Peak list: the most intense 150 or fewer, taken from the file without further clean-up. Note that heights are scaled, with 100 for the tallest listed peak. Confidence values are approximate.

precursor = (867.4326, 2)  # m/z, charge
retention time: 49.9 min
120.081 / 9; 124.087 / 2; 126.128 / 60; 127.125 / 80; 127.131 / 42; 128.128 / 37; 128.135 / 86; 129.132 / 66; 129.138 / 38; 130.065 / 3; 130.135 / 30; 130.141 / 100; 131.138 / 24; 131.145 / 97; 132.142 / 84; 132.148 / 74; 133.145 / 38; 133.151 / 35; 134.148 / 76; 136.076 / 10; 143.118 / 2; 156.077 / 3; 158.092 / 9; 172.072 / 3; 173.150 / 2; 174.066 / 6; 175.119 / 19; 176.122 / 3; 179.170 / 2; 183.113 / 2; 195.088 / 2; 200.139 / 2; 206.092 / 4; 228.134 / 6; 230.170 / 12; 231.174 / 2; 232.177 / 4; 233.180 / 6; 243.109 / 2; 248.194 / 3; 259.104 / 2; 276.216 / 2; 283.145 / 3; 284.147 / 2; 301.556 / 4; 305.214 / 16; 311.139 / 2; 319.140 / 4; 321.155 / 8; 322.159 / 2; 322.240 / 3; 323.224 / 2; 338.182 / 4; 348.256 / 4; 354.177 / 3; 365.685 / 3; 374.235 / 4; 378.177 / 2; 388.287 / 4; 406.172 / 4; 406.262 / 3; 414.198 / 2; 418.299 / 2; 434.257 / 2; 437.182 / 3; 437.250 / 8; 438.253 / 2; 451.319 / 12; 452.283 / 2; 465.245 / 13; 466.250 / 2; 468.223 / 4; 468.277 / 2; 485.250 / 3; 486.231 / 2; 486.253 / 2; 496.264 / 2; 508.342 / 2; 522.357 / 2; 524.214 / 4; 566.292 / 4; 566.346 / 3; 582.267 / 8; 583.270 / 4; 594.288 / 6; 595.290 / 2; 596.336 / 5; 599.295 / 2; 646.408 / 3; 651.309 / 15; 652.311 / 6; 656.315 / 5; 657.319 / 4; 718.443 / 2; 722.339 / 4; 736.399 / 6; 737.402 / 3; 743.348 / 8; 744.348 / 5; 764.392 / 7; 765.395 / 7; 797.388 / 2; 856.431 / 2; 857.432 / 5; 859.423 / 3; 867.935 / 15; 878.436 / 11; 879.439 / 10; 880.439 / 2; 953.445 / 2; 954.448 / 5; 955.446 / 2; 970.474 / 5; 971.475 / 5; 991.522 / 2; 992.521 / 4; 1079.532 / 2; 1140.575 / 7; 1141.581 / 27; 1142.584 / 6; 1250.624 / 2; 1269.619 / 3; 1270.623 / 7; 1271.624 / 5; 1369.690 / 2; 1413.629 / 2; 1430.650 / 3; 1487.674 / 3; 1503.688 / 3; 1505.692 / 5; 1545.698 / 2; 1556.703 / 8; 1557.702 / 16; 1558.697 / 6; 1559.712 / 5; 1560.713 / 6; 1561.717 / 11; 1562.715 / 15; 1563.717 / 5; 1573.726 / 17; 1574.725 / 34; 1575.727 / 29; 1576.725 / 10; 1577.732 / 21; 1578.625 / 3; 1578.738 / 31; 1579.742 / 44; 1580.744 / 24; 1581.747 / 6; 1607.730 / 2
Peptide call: [TMTpro]-C[Carbamidomethyl]EGINISGNFYR (near certain)
PTMs: a TMTpro tag on the N-terminus and carbamidomethylation on C1 | Elemental formula: C69[13C]7H117N19[15N]2O23S | Explained intensity: 68% | Measured neutral mass: 1732.851 Da
Peak annotations:
F immonium: 120.08
tag reporter: 126.13
tag reporter: 127.13
tag reporter: 127.13
tag reporter: 128.13
tag reporter: 128.14
tag reporter: 129.13
tag reporter: 129.14
tag reporter: 130.14
tag reporter: 130.14
tag reporter: 131.14
tag reporter: 131.15
tag reporter: 132.14
tag reporter: 132.15
tag reporter: 133.15
tag reporter: 133.15
tag reporter: 134.15
Y immonium: 136.08
y1-NH3: 158.09
y1: 175.12
y1 13C: 176.12
SGN internal: 259.10
whole tag: 305.21
GNF internal: 319.14
y2-NH3: 321.16
y2-NH3 13C: 322.16
y2: 338.18
SGNF internal: 406.17
EGIN internal: 414.20
a1: 437.25
a1 13C: 438.25
b1: 465.25
b1 13C: 466.25
y3-NH3: 468.22
y3: 485.25
y3 13C: 486.25
a2: 566.29
y4-NH3: 582.27
y4-NH3 13C: 583.27
b2: 594.29
b2 13C: 595.29
y4: 599.30
b3: 651.31
b3 13C: 652.31
y5: 656.32
a4: 736.40
a4 13C: 737.40
y6: 743.35
y6 13C: 744.35
b4: 764.39
y7: 856.43
b5: 878.44
b5 13C: 879.44
b5 13C2: 880.44
y8-NH3: 953.45
y8: 970.47
y8 13C: 971.48
b6: 991.52
y10: 1140.58
y11: 1269.62

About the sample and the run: Organism: Rattus norvegicus. The peptides result from digestion with trypsin. The mass spectrometer used was Orbitrap Fusion, with HCD as the fragmentation method.